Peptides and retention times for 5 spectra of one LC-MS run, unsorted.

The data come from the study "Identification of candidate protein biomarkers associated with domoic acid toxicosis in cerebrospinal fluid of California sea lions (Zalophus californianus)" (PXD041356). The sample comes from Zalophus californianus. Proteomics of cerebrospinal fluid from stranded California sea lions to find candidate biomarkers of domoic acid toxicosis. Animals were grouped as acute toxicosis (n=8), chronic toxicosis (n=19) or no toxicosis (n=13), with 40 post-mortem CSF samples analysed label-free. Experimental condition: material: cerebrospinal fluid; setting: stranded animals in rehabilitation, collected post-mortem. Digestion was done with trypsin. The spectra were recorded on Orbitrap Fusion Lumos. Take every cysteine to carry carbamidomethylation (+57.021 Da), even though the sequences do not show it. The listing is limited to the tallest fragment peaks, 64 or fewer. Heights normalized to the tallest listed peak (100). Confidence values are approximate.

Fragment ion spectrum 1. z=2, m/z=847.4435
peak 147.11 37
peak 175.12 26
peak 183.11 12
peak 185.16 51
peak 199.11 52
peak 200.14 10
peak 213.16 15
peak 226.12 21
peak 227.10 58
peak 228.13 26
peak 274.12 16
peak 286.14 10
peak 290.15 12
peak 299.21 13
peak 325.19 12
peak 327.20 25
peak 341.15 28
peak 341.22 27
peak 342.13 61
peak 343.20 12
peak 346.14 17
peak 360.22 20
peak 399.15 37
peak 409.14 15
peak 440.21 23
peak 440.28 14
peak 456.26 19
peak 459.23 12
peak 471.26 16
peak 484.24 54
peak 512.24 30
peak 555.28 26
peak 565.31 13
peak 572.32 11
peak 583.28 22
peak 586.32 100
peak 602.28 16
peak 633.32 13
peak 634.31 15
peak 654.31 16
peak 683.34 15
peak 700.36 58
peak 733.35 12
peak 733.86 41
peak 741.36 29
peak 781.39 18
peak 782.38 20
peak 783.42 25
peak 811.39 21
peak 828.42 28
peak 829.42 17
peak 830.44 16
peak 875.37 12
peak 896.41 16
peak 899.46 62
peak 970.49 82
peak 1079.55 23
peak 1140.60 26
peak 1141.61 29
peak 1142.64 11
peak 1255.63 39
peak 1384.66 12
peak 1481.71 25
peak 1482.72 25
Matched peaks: y1 +K 147.11; y3 +NV 360.22; y5 +PE 586.32; y6 +N 700.36; y7 +Q 828.42; y8 +A 899.46; y9 +A 970.49; y11 +GL 1140.60; y12 +D 1255.63; y13 +E 1384.66; y14 +P 1481.71; y14++ 741.36; b2 +VI 213.16; y3-NH3 343.20; y4-H2O 471.26; y6-NH3 683.34; y7-NH3 811.39; a2 185.16; internal DGL 286.14; internal NPE 341.15; internal PED 342.13; internal PEDG 399.15; internal PENV 440.21; internal PEDGL 512.24; internal PEDGLA 583.28; y14 13C 1482.72
Rank 1: VIPEDGLAAQNPENVK
ID confidence: 0.99
Eluted at 45.2 min

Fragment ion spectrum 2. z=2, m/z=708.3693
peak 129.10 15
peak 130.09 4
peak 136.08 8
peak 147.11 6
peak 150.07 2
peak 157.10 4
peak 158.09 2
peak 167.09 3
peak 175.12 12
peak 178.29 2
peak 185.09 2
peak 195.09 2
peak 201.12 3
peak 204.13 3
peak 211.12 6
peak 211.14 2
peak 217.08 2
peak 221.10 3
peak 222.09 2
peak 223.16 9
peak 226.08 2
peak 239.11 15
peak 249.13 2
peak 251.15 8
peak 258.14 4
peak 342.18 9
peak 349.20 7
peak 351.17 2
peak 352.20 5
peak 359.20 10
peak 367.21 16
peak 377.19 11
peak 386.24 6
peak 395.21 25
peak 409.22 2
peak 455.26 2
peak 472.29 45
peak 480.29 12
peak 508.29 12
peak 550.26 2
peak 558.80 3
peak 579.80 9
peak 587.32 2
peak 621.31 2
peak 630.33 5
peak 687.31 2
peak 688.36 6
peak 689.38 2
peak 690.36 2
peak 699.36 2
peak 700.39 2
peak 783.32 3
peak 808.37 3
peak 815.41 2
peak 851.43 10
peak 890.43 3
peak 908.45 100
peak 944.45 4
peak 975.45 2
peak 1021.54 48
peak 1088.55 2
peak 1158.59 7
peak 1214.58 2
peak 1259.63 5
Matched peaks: y1 +R 175.12; y3 +PS 359.20; y4 +L 472.29; y5 +D 587.32; y6 +T 688.36; y7 +Y 851.43; y8 +G 908.45; y9 +I 1021.54; y10 +H 1158.59; y10++ 579.80; y11 +T 1259.63; y11++ 630.33; b2 +GV 157.10; b3 +T 258.14; b4 +H 395.21; b5 +I 508.29; b9 944.45; b12++ +LPS 621.31; y1-NH3 158.09; y3-NH3 342.18; y4-NH3 455.26; y8-H2O 890.43; b4-H2O 377.19; a2 129.10; a4 367.21; a5 480.29; precursor-H2O++ 699.36; internal PS 185.09; internal VT 201.12; internal TH-CO 211.12; internal TD 217.08; internal TH-H2O 221.10; internal HI-CO 223.16; internal TH 239.11; internal HI 251.15; internal THI 352.20; internal THIG 409.22; Imm-Y 136.08
Rank 1: GVTHIGYTDLPSR
ID confidence: 0.99
Eluted at 41.2 min

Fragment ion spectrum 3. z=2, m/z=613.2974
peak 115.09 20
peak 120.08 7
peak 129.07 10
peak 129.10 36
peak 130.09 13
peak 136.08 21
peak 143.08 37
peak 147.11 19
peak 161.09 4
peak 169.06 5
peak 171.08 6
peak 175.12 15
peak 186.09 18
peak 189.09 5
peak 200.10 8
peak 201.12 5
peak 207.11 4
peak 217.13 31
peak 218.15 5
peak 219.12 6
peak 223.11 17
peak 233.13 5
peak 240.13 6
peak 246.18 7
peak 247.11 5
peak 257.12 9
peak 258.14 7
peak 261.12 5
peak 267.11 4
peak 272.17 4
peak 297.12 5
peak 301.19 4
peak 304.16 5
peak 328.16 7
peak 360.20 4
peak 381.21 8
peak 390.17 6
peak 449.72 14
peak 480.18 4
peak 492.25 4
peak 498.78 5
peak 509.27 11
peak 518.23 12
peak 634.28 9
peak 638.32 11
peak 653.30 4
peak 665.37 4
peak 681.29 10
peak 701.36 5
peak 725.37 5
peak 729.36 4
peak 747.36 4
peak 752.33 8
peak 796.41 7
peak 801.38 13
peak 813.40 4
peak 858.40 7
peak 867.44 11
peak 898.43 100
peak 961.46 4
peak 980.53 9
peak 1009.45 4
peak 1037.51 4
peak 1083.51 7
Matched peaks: y1 +K 147.11; y2 +A 218.15; y3 +Y 381.21; y4 +Q 509.27; y5 +E 638.32; y6 +Y 801.38; y7 +P 898.43; y7++ 449.72; y9 +GQ 1083.51; b2 +AA 143.08; b3 +G 200.10; b4 +Q 328.16; y1-H2O 129.10; y1-NH3 130.09; y2-NH3 201.12; y4-NH3 492.25; y8-NH3 1009.45; a2 115.09; internal AG 129.07; internal GQ 186.09; internal PY-CO 233.13; internal AGQ 257.12; internal PY 261.12; internal PYE 390.17; internal QPYE 518.23; internal PYEQY 681.29; internal PYEQYA 752.33; Imm-Y 136.08
Rank 1: AAGQPYEQYAK
ID confidence: 0.99
Eluted at 32.3 min

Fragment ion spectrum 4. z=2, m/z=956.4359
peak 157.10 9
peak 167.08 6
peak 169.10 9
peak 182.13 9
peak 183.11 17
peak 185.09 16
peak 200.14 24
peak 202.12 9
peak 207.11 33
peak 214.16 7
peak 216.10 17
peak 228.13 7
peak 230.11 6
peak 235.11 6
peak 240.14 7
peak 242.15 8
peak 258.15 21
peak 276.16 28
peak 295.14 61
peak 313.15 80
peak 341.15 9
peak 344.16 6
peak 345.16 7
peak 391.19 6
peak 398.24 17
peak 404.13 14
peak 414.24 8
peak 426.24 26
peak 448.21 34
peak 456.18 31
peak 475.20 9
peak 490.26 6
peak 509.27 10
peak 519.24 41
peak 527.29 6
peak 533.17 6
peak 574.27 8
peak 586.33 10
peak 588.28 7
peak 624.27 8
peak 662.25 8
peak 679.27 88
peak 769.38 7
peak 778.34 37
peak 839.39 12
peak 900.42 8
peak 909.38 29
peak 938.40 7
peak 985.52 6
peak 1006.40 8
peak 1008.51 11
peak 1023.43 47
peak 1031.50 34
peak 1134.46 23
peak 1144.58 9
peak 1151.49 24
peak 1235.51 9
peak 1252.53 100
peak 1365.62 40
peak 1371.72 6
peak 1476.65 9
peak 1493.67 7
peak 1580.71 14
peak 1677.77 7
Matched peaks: y2 +EK 276.16; y3 +D 391.19; y4 +G 448.21; y5 +A 519.24; y6 +C 679.27; y7 +V 778.34; y8 +M 909.38; y9 +N 1023.43; y10 +Q 1151.49; y11 +T 1252.53; y12 +I 1365.62; y13 +Q 1493.67; y14 +S 1580.71; y15 +P 1677.77; y15++ 839.39; b2 +AY 235.11; y2-H2O 258.15; y6-NH3 662.25; y9-NH3 1006.40; y10-NH3 1134.46; y11-NH3 1235.51; y13-NH3 1476.65; a2 207.11; internal PS-CO 157.10; internal PS-H2O 167.08; internal PS 185.09; internal TQ-CO 202.12; internal QI-CO 214.16; internal SQ 216.10; internal TQ 230.11; internal QI 242.15; internal PSQ-H2O 295.14; internal PSQ 313.15; internal TQN 344.16; internal NMV 345.16; internal CAGD 404.13; internal PSQI 426.24; internal TQNM 475.20; internal PSQIT 527.29
Rank 1: AYPSQITQNMVCAGDEK
ID confidence: 0.99
Eluted at 49.0 min

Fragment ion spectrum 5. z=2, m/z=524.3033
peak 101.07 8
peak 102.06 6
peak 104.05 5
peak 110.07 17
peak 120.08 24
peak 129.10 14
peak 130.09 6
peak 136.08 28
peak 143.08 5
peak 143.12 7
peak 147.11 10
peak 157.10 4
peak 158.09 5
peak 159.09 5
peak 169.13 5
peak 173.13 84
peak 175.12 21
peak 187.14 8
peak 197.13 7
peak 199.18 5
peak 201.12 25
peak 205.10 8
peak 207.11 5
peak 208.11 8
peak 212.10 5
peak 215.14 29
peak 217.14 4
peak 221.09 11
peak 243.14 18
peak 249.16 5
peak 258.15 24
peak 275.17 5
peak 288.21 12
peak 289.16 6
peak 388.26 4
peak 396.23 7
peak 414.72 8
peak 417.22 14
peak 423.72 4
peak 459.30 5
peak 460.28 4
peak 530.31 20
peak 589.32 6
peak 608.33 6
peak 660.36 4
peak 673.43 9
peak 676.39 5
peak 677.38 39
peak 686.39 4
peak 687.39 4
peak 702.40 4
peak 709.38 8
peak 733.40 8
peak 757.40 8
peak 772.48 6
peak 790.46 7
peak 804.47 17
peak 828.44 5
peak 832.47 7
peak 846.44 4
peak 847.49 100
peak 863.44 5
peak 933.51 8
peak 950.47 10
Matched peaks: y1 +R 175.12; y3 +GG 289.16; y4 +Q 417.22; y5 +L 530.31; y6 +F 677.38; y7 +L 790.46; y8 +G 847.49; b2 +TV 201.12; b3 +G 258.15; y1-NH3 158.09; y6-NH3 660.36; a2 173.13; internal VG-CO 129.10; internal VG 157.10; Imm-Q 101.07; Imm-F 120.08
Rank 1: TVGLFLQGGR
ID confidence: 0.99
Eluted at 52.8 min